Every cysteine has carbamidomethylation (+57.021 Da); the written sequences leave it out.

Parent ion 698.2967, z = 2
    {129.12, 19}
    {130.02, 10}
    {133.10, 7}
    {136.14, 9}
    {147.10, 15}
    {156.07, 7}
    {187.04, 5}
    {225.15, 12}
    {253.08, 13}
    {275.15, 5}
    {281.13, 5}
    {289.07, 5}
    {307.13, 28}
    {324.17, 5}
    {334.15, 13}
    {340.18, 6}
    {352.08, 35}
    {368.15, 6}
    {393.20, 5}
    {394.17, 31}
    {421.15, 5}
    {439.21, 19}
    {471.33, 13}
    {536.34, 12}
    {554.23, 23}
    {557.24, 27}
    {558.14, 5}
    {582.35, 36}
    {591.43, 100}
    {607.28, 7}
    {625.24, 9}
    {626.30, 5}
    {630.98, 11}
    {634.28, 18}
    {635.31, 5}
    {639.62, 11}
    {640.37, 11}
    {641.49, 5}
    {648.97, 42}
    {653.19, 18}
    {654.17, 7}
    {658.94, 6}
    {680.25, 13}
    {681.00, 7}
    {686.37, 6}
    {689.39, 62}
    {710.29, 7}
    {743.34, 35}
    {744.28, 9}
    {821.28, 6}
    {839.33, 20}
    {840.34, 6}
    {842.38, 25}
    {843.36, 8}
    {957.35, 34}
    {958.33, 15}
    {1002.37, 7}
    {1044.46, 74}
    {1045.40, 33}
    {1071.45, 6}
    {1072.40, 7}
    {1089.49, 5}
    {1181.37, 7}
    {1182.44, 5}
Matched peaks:
- y1, 147.10
- y2, 307.13
- y3, 394.17
- y4, 557.24
- y5, 686.37
- y6, 743.34
- y7, 842.38
- y8, 957.35
- y9, 1044.46
- y10, 1181.37
- y10²⁺, 591.43
- y11²⁺, 648.97
- b3, 352.08
- b4, 439.21
- b5, 554.23
- b6, 653.19
- b7, 710.29
- b8, 839.33
- b9, 1002.37
- b10, 1089.49
- y1-H2O, 129.12
- y2-H2O, 289.07
- y10-H2O²⁺, 582.35
- b3-H2O, 334.15
- b4-H2O, 421.15
- b8-H2O, 821.28
- b10-H2O, 1071.45
- b10-NH3, 1072.40
- a2, 187.04
- a3, 324.17
- b5-H2O or b10-H2O²⁺, 536.34
- b11²⁺ or a6, 625.24
- p-H2O²⁺, 689.39
- imm(Y), 136.14
- y4 isotope, 558.14
- b6 isotope, 654.17
- y6 isotope, 744.28
- b8 isotope, 840.34
- y7 isotope, 843.36
- y8 isotope, 958.33
- y9 isotope, 1045.40
- y10 isotope, 1182.44
Shortlist:
#1 VDHSDVGEYSCK [99%]
Chemical formula: C57H86N16O23S | Matched intensity: 82% | Protein match: Titin (TTN, Q8WZ42) | Organism: Homo sapiens | Observed mass: 1394.579 Da | Stretches of unproven order: none

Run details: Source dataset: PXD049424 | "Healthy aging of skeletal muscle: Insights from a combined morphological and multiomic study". Sample species: Homo sapiens. Protein digestion was performed with trypsin. The mass spectrometer used was Orbitrap Fusion Lumos, with HCD as the fragmentation method. Fragment masses are of low resolution, good to about 0.5 m/z.